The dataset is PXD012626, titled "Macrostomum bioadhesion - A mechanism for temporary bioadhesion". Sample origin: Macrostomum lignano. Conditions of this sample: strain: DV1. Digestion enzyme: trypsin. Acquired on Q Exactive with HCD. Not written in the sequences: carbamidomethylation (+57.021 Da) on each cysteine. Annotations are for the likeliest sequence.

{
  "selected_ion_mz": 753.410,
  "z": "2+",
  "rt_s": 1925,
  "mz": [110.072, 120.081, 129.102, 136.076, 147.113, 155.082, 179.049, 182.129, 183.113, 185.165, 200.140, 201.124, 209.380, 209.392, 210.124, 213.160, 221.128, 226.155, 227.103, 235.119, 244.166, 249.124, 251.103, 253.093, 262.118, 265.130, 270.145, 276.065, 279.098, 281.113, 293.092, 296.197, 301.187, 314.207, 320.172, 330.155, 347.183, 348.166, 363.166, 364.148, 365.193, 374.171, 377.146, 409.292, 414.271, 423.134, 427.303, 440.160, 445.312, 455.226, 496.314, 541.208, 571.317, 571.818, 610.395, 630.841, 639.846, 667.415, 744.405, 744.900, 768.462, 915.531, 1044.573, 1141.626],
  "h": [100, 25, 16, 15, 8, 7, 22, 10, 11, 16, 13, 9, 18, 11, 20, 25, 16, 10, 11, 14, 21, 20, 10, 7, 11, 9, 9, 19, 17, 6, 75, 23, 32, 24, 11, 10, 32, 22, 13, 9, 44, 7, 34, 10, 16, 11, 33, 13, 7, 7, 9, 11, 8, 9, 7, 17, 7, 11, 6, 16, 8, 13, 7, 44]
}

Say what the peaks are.
* 110.072 = Imm-H
* 120.081 = Imm-F
* 129.102 = y1-18
* 147.113 = y1
* 155.082 = int(GP)
* 185.165 = int(VL-28)
* 200.140 = a2
* 210.124 = b2-18
* 213.160 = int(VL)
* 221.128 = int(FT-28)
* 226.155 = y2-18
* 227.103 = int(PE)
* 235.119 = int(HP)
* 244.166 = y2
* 249.124 = int(FT)
* 301.187 = y3
* 347.183 = b3-18
* 348.166 = b3-17
* 365.193 = b3
* 374.171 = int(PEF)
* 414.271 = y4
* 496.314 = y5-17
* 571.317 = y11^2+
* 571.818 = y11^2+ isotope
* 610.395 = y6
* 630.841 = y12-18^2+
* 639.846 = y12^2+
* 667.415 = y7
* 744.405 = parent-18^2+
* 744.900 = parent-17^2+
* 768.462 = y8
* 915.531 = y9
* 1044.573 = y10
* 1141.626 = y11

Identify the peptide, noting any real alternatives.
* QVHPEFTGPVLGPK 0.99

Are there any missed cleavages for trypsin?
Missed sites: 0.

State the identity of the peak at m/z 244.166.
The signal at m/z 244.166 is annotated y2: the last 2 residues (PK), charge 1+.